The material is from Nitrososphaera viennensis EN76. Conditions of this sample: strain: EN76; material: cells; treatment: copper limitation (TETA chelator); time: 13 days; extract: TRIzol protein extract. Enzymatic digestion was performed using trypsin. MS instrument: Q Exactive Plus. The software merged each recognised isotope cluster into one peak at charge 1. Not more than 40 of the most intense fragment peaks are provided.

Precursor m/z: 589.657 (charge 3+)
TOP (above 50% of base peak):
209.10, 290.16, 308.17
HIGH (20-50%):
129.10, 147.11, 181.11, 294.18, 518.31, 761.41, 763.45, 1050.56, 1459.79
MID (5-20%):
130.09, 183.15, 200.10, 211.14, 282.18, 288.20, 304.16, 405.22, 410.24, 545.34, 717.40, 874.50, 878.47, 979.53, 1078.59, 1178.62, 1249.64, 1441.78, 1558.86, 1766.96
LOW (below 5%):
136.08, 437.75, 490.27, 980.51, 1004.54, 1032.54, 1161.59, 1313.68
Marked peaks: 147.11 [y1 +K]; 294.18 [y2 +F]; 763.45 [y6]; 878.47 [y7 +D]; 490.27 [y8(2+) +T]; 1050.56 [y9 +A]; 1178.62 [y10 +Q]; 1459.79 [y13 +PLA]; 1558.86 [y14 +V]; 209.10 [b2 +HA]; 308.17 [b3 +V]; 405.22 [b4 +P]; 518.31 [b5 +L]; 717.40 [b7 +AQ]; 129.10 [y1-18]; 130.09 [y1-17]; 1032.54 [y9-18]; 1161.59 [y10-17]; 1441.78 [y13-18]; 290.16 [b3-18]; 181.11 [a2]; 1766.96 [prec]; 183.15 [int. PL-28]; 200.10 [int. AQ]; 211.14 [int. PL]; 282.18 [int. PLA]; 410.24 [int. PLAQ]
First choice: HAVPLAQATDERLAFK (99%)
Formula: C79H127N23O23; Monoisotopic mass: 1765.9475 Da; Cleavages seen: 11 of 15; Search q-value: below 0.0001; Protein: Putative (P)ppGpp synthetase I, SpoT/RelA (NVIE_1908, A0A060HSH6); Residues: 173-188; Organism: Nitrososphaera viennensis; Neutral mass: 1765.949 Da; Residues the ladder does not order: H1-A2, E11-A14